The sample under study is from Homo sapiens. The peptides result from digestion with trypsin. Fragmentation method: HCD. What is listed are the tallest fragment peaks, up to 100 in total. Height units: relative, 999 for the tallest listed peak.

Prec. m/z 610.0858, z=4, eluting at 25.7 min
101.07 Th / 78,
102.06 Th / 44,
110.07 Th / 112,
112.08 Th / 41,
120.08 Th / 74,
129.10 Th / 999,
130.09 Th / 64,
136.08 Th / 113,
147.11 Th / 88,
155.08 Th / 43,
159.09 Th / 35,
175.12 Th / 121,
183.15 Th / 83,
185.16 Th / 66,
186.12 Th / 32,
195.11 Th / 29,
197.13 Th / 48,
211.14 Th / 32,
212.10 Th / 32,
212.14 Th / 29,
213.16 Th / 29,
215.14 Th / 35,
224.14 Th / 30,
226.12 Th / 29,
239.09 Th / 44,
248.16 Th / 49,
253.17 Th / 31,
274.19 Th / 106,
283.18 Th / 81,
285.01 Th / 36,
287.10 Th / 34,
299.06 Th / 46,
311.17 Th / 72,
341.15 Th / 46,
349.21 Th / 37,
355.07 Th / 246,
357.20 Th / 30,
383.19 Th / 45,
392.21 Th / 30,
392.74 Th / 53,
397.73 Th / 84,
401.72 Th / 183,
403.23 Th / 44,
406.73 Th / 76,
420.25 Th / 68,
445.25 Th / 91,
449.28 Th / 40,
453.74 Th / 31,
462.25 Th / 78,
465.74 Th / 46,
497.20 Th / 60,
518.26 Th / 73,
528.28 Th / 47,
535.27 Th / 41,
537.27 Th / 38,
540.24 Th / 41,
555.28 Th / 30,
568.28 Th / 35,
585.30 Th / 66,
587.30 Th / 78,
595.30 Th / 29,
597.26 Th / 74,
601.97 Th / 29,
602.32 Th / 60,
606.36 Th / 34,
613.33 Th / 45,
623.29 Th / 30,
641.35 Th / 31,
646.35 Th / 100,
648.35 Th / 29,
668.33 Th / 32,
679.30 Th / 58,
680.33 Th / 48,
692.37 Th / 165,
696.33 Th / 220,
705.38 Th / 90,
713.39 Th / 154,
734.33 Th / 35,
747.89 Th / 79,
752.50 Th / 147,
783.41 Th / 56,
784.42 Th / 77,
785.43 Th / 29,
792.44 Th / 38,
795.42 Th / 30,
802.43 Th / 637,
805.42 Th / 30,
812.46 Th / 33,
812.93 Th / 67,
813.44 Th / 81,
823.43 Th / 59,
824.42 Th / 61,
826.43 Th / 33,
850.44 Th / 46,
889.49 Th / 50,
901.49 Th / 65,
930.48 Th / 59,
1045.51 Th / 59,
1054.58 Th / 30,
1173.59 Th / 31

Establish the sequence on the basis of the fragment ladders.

The 4+ precursor ion, m/z 610.0858, has neutral mass 2436.314 Da.

y series, read from the C-terminus, beginning at water plus a proton (19.018):
y1 175.12: +156.10 = R
y2 274.19: +99.07 = V
y3 403.23: +129.04 = E
y4 518.26: +115.03 = D
y5 646.35: +128.09 = K
y6 783.41: +137.06 = H
y7 930.48: +147.07 = F
y8 1045.51: +115.03 = D
y9 1173.59: +128.08 = K
From the final y ion to the full peptide (MH+): 1263.73 = unidentified residues

b ladder from the N-terminus, baseline proton = 1.007:
b 528.28: +527.27 = unidentified residues
b 585.30: +57.02 = G
b 713.39: +128.09 = K
b 812.46: +99.07 = V
b 1054.58: +242.12 = a gap that may be E + L/I, or K + N, or N + Q (this step gives no order)

The complement of y 1173.59 lies 210.16 from b 1054.58: unidentified residues

Combined: [527.27 Da]GKV[242.12 Da][210.16 Da]KDFHKDEVR. These steps give only the mass of each gap.

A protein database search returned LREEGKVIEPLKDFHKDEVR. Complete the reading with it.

LREE weighs 527.270, for the gap of 527.27.
IE weighs 242.127, for the gap of 242.12.
PL weighs 210.137, for the gap of 210.16.
The peptide's calculated mass is 2436.313 Da.

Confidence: 0.99
Peak labels: 102.06 is imm E | 110.07 is imm H | 120.08 is imm F | 175.12 is y1 | 253.17 is b2-NH3 | 274.19 is y2 | 357.20 is b6²⁺ | 392.21 is y6²⁺ | 397.73 is b7-H2O²⁺ | 403.23 is y3 | 406.73 is b7²⁺ | 465.74 is y7²⁺ | 518.26 is y4 | 528.28 is b4 | 568.28 is b5-NH3 | 585.30 is b5 | 587.30 is y9²⁺ | 646.35 is y5 | 692.37 is y11²⁺ | 713.39 is b6 | 747.89 is y12-H2O²⁺ | 783.41 is y6 | 795.42 is b7-NH3 | 812.46 is b7 | 813.44 is y13²⁺ | 930.48 is y7 | 1045.51 is y8 | 1054.58 is b9 | 1173.59 is y9